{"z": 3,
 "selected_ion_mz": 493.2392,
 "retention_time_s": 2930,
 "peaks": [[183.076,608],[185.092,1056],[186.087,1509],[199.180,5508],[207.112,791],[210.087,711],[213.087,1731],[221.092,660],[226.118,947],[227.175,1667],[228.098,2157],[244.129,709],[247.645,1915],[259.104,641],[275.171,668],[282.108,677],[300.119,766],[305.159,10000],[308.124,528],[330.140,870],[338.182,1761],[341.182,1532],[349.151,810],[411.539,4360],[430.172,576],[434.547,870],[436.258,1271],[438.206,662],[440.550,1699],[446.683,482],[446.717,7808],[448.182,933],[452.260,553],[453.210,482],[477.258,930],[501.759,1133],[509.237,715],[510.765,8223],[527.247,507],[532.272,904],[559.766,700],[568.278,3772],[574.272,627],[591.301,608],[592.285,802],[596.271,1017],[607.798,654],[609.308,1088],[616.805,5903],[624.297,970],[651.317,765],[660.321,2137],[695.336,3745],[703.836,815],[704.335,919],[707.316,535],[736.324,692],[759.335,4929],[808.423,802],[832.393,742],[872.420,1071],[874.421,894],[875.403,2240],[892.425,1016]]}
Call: ASSPDKPADDRYR 99%
Mods: none; Molecular formula: C61H96N20O23; Measured neutral mass: 1476.696 Da; Peptide ends: one end was not made by the enzyme
Explained peaks: y(4)++ (305.16), y(8)++ (510.77), y(7)++ (446.72), y(10)++ (616.81), y(10)+++ (411.54), y(9)++ (568.28), y(7)-NH3 (875.40), b(3)-H2O (228.10), y(11)++ (660.32), y(3)++ (247.65), y(2) (338.18), int. PD (213.09), y(11)+++ (440.55), int. PDK (341.18), y(8)-H2O++ (501.76), y(4) (609.31), int. SP (185.09), y(7) (892.43), int. PDKPAD (624.30), y(3)-NH3 (477.26), y(12)++ M+1 (704.34), y(7)-H2O (874.42), y(12)++ (703.84), y(4)-NH3 (592.29), int. SPD (300.12), y(11)-H2O++ (651.32), int. DK (244.13), y(9)-NH3++ (559.77), int. SPD-H2O (282.11), y(7)-NH3++ (438.21), y(10)-H2O++ (607.80), y(4)-H2O (591.30), y(5)-NH3 (707.32)

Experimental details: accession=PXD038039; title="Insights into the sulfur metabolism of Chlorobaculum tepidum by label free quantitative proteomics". The sample comes from Chlorobaculum tepidum TLS. Conditions of this sample: material: whole cell lysate; time: 40 hours post incubation. Enzyme: trypsin. Tandem mass spectra were obtained by HCD.